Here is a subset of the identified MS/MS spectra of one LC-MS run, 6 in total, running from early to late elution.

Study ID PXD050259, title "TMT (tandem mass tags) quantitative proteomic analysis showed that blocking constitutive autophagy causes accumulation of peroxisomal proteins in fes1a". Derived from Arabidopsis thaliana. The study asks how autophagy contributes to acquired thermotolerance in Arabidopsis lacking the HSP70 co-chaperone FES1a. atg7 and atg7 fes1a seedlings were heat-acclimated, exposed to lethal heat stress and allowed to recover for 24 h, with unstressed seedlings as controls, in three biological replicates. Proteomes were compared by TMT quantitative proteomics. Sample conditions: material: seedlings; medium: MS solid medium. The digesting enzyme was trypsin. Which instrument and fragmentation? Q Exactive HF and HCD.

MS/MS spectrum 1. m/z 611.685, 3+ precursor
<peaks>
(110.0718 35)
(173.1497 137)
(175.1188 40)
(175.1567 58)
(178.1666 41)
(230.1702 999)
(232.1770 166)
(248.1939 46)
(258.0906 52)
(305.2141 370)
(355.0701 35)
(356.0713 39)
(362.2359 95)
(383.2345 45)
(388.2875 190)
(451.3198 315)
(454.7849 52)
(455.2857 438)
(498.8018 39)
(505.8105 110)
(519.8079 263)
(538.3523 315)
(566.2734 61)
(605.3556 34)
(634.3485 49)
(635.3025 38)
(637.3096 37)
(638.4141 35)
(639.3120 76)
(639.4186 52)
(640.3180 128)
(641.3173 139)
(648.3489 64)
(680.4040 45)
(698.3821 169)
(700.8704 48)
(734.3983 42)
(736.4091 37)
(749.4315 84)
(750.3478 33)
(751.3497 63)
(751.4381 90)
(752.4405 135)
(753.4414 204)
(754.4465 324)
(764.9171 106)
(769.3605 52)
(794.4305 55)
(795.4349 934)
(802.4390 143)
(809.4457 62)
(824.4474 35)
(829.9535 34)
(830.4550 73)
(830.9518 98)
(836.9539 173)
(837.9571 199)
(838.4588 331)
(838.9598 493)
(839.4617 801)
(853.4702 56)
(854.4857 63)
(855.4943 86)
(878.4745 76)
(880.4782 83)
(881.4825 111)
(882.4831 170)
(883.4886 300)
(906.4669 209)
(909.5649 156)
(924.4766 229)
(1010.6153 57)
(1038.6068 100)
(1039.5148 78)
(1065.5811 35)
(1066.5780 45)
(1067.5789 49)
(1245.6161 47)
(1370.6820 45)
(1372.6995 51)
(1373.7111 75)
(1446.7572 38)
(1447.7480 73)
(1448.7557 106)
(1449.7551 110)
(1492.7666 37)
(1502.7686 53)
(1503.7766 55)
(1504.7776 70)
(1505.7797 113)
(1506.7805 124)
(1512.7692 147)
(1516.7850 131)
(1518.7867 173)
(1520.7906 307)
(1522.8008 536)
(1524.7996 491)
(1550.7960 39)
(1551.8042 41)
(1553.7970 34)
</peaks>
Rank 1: [TMTpro]-GK[TMTpro]DEPC[Carbamidomethyl]SK[TMTpro]
Match probability: 99%
Mods: a TMTpro tag on the N-terminus, a TMTpro tag on K2, carbamidomethylation on C6 and a TMTpro tag on K8 | Monoisotopic mass: 1832.0284 Da | Order not fixed by the main ion series: K2-D3
Annotated peaks:
mz,ion
305.21,whole tag
362.24,b1
451.32,y1
455.29,b3++
519.81,b4++
538.35,y2
648.35,b6++
698.38,y3
736.41,y7++
795.43,y4
906.47,y5-H2O
909.56,b3
924.48,y5
1010.62,a4
1038.61,b4

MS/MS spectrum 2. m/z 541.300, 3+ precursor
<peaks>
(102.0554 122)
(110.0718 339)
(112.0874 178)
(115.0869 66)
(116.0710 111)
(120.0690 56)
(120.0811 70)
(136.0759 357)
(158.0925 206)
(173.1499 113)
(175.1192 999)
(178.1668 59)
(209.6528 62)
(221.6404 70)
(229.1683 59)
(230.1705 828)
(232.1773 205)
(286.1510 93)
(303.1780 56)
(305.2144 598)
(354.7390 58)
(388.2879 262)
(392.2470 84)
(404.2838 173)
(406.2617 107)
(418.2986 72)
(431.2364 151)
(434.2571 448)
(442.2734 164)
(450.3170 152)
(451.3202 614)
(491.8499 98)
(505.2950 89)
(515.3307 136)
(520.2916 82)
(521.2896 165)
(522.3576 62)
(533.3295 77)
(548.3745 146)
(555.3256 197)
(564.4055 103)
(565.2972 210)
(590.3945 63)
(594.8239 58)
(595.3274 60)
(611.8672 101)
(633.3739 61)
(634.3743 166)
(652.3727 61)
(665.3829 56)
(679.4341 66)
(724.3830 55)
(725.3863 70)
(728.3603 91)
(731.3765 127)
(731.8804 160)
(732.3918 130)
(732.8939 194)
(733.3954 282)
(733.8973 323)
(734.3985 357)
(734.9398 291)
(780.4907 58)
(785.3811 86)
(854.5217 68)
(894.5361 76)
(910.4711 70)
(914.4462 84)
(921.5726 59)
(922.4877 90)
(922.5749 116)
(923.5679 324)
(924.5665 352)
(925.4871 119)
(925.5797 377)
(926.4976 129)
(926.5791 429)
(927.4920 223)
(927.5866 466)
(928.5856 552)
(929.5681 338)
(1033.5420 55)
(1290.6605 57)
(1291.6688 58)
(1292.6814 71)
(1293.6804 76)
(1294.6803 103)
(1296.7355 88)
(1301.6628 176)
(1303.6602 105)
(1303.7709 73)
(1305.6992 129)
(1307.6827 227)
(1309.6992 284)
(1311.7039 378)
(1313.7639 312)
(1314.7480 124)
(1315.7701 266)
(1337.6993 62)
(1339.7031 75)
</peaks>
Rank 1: [TMTpro]-EMYGETK[TMTpro]R
Match probability: 98%
Mods: a TMTpro tag on the N-terminus and a TMTpro tag on K7 | Monoisotopic mass: 1620.8791 Da | Order not fixed by the main ion series: T6-K7
Annotated peaks:
mz,ion
102.06,E immonium
112.09,R-NH3 immonium
136.08,Y immonium
158.09,y1-NH3
175.12,y1
305.21,whole tag
354.74,y3++
406.26,a1
434.26,b1
520.29,y6-H2O++
565.30,b2
590.39,y2-NH3
594.82,y7++
595.33,y7++ isotope
724.38,b7++
728.36,b3
785.38,b4
894.54,y5

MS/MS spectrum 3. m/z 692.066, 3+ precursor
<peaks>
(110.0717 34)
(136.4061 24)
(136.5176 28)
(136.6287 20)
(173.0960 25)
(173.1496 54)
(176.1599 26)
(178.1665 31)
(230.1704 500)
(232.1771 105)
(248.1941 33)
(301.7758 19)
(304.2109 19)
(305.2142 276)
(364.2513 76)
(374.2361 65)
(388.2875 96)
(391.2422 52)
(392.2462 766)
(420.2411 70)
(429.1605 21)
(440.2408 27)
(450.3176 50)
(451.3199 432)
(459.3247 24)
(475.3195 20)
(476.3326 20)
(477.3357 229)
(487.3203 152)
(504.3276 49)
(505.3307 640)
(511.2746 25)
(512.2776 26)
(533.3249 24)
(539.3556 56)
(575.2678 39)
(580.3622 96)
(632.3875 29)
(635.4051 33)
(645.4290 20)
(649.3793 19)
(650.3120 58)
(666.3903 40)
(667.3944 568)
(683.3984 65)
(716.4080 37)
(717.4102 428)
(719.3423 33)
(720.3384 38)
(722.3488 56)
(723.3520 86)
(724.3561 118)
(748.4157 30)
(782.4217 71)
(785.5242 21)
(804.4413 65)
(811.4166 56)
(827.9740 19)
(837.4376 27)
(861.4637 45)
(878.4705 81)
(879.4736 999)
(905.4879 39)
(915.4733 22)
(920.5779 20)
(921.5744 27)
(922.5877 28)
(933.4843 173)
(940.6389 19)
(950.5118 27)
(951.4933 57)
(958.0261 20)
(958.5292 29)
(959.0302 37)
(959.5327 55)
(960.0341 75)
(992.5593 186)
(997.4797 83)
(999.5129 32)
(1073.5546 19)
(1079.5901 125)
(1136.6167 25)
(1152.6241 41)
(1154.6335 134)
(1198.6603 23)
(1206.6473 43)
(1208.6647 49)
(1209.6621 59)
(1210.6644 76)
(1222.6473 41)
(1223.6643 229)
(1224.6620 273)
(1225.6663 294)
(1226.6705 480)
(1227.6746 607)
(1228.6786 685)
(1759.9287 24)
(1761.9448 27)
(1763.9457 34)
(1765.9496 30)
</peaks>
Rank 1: [TMTpro]-DLYDADHGK[TMTpro]K[TMTpro]
Match probability: 95%
Mods: a TMTpro tag on the N-terminus, a TMTpro tag on K9 and a TMTpro tag on K10 | Monoisotopic mass: 2073.1676 Da | Order not fixed by the main ion series: Y3-D4, A5-D6, G8-K9
Annotated peaks:
mz,ion
110.07,H immonium
305.21,whole tag
392.25,a1
420.24,b1
451.32,y1
505.33,a2
533.32,b2
539.36,y4++
632.39,y6++
811.42,b4
827.97,y9++
940.64,y3
997.48,b6
Likely co-fragmented peptide: [TMTpro]-SLPDSEK[TMTpro] [z=2] - y2 580.36, y3 667.39, b4 717.41, y4 782.42, b5 804.44, y5 879.47, b6 933.48, y6 992.56

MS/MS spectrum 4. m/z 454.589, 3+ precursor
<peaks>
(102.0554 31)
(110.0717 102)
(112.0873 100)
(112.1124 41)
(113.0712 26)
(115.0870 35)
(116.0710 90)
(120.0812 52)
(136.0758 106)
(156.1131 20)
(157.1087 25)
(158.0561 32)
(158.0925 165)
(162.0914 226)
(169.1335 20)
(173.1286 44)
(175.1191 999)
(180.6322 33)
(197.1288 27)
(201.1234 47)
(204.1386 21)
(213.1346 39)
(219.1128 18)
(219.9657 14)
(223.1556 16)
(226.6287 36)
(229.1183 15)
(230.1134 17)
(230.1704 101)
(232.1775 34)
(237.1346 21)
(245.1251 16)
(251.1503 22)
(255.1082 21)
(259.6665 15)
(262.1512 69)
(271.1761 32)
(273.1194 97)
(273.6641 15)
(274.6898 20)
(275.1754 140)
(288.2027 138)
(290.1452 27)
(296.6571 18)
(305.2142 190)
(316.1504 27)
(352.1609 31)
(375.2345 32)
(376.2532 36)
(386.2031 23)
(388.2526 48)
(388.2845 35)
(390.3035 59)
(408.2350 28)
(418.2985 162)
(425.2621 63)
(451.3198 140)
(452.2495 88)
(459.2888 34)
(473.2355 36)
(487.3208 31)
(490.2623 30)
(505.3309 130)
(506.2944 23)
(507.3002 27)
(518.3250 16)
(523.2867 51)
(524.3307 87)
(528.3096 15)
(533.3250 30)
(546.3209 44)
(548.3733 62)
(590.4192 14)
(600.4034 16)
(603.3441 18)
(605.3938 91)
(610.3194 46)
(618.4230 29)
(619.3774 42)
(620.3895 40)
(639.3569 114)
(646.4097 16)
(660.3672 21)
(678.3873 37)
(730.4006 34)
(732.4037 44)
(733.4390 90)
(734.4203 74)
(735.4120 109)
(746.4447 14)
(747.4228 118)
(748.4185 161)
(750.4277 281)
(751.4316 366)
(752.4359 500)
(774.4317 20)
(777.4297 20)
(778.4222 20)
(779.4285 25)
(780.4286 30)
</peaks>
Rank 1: [TMTpro]-M[Oxidation]ASIDVHLR
Match probability: 99%
Mods: a TMTpro tag on the N-terminus and oxidation on M1 | Monoisotopic mass: 1360.7458 Da | Order not fixed by the main ion series: none
Annotated peaks:
mz,ion
110.07,H immonium
112.09,R-NH3 immonium
157.11,y1-H2O
158.09,y1-NH3
175.12,y1
213.13,y3++
271.18,y2-NH3
288.20,y2
305.21,whole tag
316.15,int(SID)
352.16,int(DVH)
408.24,y3-NH3
425.26,y3
452.25,b1
459.29,b2-CH4SO
507.30,y4-NH3
523.29,b2
524.33,y4
546.32,b3-CH4SO
610.32,b3
639.36,y5
735.41,y6-NH3
752.44,y6
774.43,b5-CH4SO

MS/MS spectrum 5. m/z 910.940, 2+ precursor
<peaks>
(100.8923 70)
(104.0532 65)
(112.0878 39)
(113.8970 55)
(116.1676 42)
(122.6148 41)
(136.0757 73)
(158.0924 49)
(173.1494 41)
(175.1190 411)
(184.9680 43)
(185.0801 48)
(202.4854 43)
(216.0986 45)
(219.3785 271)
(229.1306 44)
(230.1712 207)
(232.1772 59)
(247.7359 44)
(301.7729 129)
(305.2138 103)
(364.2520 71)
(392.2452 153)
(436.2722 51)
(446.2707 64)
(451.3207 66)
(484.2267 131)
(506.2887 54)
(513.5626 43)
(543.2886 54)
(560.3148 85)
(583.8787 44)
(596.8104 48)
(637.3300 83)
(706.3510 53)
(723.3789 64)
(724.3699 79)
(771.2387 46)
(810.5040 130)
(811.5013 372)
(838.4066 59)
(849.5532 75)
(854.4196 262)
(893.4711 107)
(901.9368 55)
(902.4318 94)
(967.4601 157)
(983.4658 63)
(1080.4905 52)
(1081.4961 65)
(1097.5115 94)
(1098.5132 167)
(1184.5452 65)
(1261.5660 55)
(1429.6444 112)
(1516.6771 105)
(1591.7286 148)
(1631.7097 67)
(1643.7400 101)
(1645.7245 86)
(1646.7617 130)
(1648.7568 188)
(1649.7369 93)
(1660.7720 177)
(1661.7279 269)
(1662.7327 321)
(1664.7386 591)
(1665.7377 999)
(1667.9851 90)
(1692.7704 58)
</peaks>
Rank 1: [TMTpro]-SGGMSNEMYNTVAR
Match probability: 90%
Mods: a TMTpro tag on the N-terminus | Monoisotopic mass: 1819.8518 Da | Order not fixed by the main ion series: T11-A13
Annotated peaks:
mz,ion
104.05,M immonium
112.09,R-NH3 immonium
136.08,Y immonium
158.09,y1-NH3
175.12,y1
229.13,y2-NH3
305.21,whole tag
364.25,a1
392.25,b1
446.27,y4
506.29,b3
543.29,y5-NH3
560.31,y5
637.33,b4
706.35,b5-H2O
723.38,y6
724.37,b5
838.41,b6
854.42,y7
901.94,parent-H2O++
902.43,parent-NH3++
967.46,b7
983.47,y8
1080.49,b8-H2O
1081.50,b8-H2O isotope
1097.51,y9
1184.55,y10
1261.57,b9
1429.64,y13
1646.76,b13

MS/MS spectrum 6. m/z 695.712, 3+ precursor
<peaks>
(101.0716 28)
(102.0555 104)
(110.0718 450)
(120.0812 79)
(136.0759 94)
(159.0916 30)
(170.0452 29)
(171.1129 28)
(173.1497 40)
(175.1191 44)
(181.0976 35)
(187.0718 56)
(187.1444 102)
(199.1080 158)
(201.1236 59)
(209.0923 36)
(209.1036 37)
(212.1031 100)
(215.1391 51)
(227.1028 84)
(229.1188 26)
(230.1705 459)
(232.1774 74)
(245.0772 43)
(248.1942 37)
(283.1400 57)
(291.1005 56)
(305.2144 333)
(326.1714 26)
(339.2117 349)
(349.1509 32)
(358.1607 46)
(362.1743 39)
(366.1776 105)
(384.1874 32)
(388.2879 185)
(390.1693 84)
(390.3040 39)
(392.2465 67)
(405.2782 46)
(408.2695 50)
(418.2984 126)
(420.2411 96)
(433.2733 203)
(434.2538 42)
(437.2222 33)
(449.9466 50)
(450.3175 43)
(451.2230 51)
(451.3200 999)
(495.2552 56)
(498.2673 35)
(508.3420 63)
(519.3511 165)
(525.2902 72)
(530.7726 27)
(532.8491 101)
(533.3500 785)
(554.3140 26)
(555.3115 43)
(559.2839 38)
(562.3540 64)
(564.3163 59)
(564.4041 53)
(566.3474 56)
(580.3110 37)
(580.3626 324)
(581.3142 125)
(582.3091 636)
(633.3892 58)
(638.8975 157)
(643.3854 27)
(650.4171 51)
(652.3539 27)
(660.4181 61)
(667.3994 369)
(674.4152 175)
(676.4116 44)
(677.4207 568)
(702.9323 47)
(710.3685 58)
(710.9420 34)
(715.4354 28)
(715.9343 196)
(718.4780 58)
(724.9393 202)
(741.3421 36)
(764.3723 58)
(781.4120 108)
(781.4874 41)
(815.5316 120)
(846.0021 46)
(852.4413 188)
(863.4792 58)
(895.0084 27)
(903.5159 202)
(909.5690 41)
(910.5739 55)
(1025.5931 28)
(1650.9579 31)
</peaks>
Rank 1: [TMTpro]-EFEAAHAGFEQLK[TMTpro]
Match probability: 99%
Mods: a TMTpro tag on the N-terminus and a TMTpro tag on K13 | Monoisotopic mass: 2084.1188 Da | Order not fixed by the main ion series: F2-E3, F9-Q11
Annotated peaks:
mz,ion
101.07,Q immonium
102.06,E immonium
110.07,H immonium
120.08,F immonium
305.21,whole tag
434.25,b1
451.32,y1
495.26,b6++
530.77,b7++
559.28,b8++
564.40,y2
710.37,b3
781.41,b4
852.44,b5
1025.59,y6